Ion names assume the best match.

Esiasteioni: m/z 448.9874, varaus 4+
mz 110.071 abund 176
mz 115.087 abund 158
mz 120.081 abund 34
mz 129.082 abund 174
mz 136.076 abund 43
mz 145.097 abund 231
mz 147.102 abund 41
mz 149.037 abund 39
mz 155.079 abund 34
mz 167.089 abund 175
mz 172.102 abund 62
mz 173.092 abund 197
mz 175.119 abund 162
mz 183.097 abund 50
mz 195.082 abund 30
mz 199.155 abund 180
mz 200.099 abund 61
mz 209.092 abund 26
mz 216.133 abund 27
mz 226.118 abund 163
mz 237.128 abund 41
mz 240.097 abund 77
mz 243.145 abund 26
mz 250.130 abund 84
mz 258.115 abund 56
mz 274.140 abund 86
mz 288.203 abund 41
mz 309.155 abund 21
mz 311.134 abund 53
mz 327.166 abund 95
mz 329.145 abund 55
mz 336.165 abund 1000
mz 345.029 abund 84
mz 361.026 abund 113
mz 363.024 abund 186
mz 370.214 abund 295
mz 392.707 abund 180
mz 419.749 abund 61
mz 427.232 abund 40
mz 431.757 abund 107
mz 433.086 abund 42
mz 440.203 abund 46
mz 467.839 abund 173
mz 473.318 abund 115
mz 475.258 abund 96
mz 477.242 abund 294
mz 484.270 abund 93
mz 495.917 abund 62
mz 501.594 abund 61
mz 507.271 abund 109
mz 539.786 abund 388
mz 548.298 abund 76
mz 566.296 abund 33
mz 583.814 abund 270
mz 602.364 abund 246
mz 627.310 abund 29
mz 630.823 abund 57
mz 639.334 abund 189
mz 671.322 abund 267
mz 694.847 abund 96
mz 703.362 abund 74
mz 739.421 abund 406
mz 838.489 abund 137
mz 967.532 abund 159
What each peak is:
110.07  Imm-H
145.10  a2
155.08  b2-H2O
173.09  b2
175.12  y1
226.12  PQ internal
274.14  b3
288.20  y2
309.16  TPQ-H2O internal
311.13  AQE-H2O internal
327.17  TPQ internal
329.15  AQE internal
370.21  y5(2+)
419.75  y6(2+)
473.32  y3
484.27  y7(2+)
507.27  y12(3+)
539.79  y8-NH3(2+)
548.30  y8(2+)
583.81  y9(2+)
602.36  y4
627.31  b6
639.33  y10-NH3(2+)
703.36  y11-NH3(2+)
739.42  y5
838.49  y6
967.53  y7
Call: TATPQQAQEVHEK[Carbamidomethyl]LR (90%)
Modifications: carbamidomethylation on K13
Elemental formula: C75H125N25O26
Mass error: -1.3 ppm
Explained intensity: 48%
Bonds covered: 11 of 14
From protein: Triosephosphate isomerase (TPI1, P60174)
Neutral mass: 1791.920 Da

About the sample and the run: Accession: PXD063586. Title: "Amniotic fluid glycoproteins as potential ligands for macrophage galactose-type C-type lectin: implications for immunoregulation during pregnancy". The sample was taken from Homo sapiens. Sample conditions: material: amniotic fluid. Digestion enzyme: trypsin. The mass spectrometer used for acquisition was Orbitrap Exploris 480.